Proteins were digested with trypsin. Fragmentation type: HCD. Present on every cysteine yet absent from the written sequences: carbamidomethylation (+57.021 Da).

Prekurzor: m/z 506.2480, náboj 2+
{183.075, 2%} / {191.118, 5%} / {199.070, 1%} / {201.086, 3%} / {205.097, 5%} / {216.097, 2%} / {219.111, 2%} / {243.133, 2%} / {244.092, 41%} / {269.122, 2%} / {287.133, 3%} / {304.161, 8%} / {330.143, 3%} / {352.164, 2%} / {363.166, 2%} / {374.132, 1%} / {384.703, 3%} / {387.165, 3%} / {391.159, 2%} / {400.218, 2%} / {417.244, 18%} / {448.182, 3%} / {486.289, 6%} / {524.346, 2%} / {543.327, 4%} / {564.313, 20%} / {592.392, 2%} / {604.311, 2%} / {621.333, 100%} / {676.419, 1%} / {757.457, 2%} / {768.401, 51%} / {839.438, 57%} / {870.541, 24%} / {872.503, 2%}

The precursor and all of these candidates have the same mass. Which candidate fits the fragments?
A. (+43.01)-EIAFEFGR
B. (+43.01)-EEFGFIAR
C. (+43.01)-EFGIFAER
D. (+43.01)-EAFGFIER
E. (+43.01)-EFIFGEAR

D: (+43.01)-EAFGFIER. Matched b and y ions: 1 for A, 1 for B, 2 for C, 10 for D and 1 for E.

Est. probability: 0.99
Peaks accounted for:
int(AF-CO) 191.12
int(FG) 205.10
a2 216.10
int(AF) 219.11
int(IE) 243.13
b2 244.09
y2-NH3 287.13
y2 304.16
int(FGF) 352.16
a3 363.17
y6(2+) 384.70
b3 391.16
y3-NH3 400.22
y3 417.24
b4 448.18
y4 564.31
y5-NH3 604.31
y5 621.33
y6 768.40
y7 839.44